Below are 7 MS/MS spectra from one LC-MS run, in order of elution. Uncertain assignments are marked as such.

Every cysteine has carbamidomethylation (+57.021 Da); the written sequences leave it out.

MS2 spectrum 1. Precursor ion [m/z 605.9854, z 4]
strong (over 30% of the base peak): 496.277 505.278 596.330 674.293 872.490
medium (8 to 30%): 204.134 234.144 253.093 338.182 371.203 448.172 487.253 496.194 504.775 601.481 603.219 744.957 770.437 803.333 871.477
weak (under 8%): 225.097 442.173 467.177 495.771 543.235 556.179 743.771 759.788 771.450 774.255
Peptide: GMDHDSMKGMDHGSMEGMDHSK picked at isotope +1, very strong, 99%
Intensity explained: 32%
Bonds covered: 11 of 21
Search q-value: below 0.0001
From protein: Metal-binding protein (PP_5732, A0A140FWT6)
Location: 67-88
Protein's organism: Pseudomonas putida
Annotation: y2 = 234.144; y3 = 371.203; b12³⁺ = 448.172; b13³⁺ = 467.177; b14³⁺ = 496.194; b5 = 556.179; precursor-NH3⁴⁺ = 601.481; b11²⁺ = 603.219; y6 = 674.293; b14²⁺ = 743.771; y14²⁺ = 759.788; b7 = 774.255; y7 = 803.333

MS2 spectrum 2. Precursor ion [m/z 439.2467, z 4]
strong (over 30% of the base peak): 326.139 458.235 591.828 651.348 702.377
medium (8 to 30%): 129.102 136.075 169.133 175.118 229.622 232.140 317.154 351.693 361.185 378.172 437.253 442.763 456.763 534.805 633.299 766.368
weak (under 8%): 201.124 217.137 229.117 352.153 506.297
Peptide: RGTHLHPLVGNIPEGR picked at isotope +1, very strong, 99%
Intensity explained: 53%
Bonds covered: 9 of 15
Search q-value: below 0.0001
From protein: Mg-dependent cytoplasmic DNase / RNase (tatD, Q88KH9)
Location: 188-203
Protein's organism: Pseudomonas putida
Annotation: y1 = 175.118; y4²⁺ = 229.622; y2 = 232.140; b6²⁺ = 351.693; y3 = 361.185; b8²⁺ = 456.763; y4 = 458.235; b9²⁺ = 506.297; b10²⁺ = 534.805; b11²⁺ = 591.828; b6 = 702.377

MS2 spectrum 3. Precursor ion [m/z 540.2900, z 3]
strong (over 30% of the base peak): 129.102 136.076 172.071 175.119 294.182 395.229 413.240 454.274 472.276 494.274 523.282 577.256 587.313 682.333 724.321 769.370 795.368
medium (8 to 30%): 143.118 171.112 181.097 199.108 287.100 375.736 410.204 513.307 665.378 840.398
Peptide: AVKHASAIASGMAFTR picked at isotope +1, strong, 90%
Intensity explained: 23%
Bonds covered: 7 of 15
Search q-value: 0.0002
From protein: Probable cytosol aminopeptidase (pepA, Q88P73)
Location: 172-187
Protein's organism: Pseudomonas putida
Annotation: a2 = 143.118; b2 = 171.112; y1 = 175.119; y4 = 494.274; b7 = 665.378; y6 = 682.333; y7 = 769.370; y8 = 840.398

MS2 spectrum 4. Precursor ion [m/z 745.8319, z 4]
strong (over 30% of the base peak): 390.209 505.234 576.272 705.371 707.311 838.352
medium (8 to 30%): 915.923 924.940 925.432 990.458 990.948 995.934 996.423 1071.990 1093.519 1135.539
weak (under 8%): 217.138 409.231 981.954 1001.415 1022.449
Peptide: VIDREGKEVEQESFN(+0.98)SMYMMADSGAR, weak, 60%; VIDREGKEVEQ(+0.98)ESFNSMYMMADSGAR, very weak, 20%; something else, very weak, 20%
From protein: DNA-directed RNA polymerase subunit beta' (rpoC, Q88QP1)
Location: 706-731
Protein's organism: Pseudomonas putida
Annotation, assuming the first: y4 = 390.209; y5 = 505.234; y6 = 576.272; y7 = 707.311; y8 = 838.352; b16-H2O²⁺ = 915.923; b16²⁺ = 924.940; b17²⁺ = 990.458; y9 = 1001.415; b18²⁺ = 1071.990

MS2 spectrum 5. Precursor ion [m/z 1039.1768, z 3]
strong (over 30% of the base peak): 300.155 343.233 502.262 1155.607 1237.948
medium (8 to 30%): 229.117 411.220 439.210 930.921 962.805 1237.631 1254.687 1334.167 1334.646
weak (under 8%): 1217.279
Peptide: VEAFNDAQDHFVSYVHVGAAAEHYLPVK picked at isotope +2, weak, 55%; something else, weak, 45%
Annotation: b2 = 229.117; b3 = 300.155; y3 = 343.233; y11 = 1155.607; y12 = 1254.687; y24²⁺ = 1334.167

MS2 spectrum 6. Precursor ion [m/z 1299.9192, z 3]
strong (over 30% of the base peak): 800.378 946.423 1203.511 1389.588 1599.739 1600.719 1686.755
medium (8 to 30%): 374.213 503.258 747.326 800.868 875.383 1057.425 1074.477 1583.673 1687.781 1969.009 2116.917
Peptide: QVIADPDDEDGEGELVVGGEWSPLWEQAQDEEAAGR picked at isotope +1, moderate, 65%; QVIADPDEDEGEGDLVVGGEWSPLWEQAQDEEAAGR picked at isotope +1, very weak, 25%
Annotation, assuming the first: y4 = 374.213; y5 = 503.258; y7 = 747.326; y14²⁺ = 800.378; y8 = 875.383; y9 = 946.423; y10 = 1074.477; y11 = 1203.511; y12 = 1389.588; b15 = 1583.673; y14 = 1599.739; y15 = 1686.755

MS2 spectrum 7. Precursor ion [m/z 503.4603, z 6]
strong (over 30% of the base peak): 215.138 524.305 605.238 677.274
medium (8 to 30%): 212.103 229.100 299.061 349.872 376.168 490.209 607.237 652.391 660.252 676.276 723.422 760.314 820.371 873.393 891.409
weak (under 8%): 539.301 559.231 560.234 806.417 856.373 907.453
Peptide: DGKVESQLIDFKLPIAVIPNLAIHLNR picked at isotope +2, very weak, 25%; DGKVESQLIDFKLPVAIIPNLAIHLNR picked at isotope +2, very weak, 25%; DGKVESQLVDFKLPIAIIPNLAIHLNR picked at isotope +2, very weak, 10%; something else, weak, 40%
Annotation, assuming the first: y9³⁺ = 349.872; y9²⁺ = 524.305; y4 = 539.301; y5 = 652.391; y6 = 723.422

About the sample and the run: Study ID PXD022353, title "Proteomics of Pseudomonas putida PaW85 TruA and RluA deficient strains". Species sampled: Pseudomonas putida KT2440. The sample: strain: PaW85 (KT2440 isogenic); material: whole cells; genotype: truA deletion; medium: M9 glucose + casamino acids; time: mid-log phase. The peptides result from digestion with trypsin. Instrument of acquisition: LTQ Orbitrap XL.